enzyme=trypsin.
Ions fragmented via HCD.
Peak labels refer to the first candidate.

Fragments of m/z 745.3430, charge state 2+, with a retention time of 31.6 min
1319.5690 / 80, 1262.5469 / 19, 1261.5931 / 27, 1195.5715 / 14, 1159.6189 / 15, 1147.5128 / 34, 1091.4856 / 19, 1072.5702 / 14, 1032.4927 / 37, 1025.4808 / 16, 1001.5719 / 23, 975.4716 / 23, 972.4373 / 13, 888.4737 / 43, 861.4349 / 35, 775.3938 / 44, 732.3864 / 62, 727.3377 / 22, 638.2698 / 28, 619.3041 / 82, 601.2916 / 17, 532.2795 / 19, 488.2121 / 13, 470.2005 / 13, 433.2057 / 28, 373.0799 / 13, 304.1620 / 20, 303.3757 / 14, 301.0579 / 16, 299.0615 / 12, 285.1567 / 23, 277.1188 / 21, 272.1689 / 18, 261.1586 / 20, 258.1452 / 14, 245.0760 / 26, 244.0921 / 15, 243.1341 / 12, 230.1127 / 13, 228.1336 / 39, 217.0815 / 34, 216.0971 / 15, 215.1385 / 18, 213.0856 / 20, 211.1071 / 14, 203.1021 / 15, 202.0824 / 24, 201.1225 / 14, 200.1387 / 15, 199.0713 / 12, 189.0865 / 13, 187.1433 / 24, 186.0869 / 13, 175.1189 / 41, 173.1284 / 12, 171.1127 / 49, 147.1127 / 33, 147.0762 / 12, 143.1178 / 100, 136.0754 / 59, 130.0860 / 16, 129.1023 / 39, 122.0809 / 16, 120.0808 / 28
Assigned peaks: y1 (175.1189); y2 (304.1620); y3 (433.2057); y5 (619.3041); y6 (732.3864); y7 (861.4349); y8 (975.4716); y9 (1032.4927); y10 (1147.5128); y11 (1262.5469); y12 (1319.5690); b2 (171.1127); b3 (228.1336); y5-H2O (601.2916); a2 (143.1178); a3 (200.1387); int LS-CO (173.1284); int LS (201.1225); int EL-CO (215.1385); int NE-CO (216.0971); int EL (243.1341); int NE (244.0921)
What it could be:
- AVGDDGNELSVEER: near certain
Modifications: none | Intensity explained: 46% | Backbone bonds with an ion: 11 of 13 | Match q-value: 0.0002 | Precursor neutral mass: 1488.671 Da | Order not shown by the fragments: A1-V2, S10-V11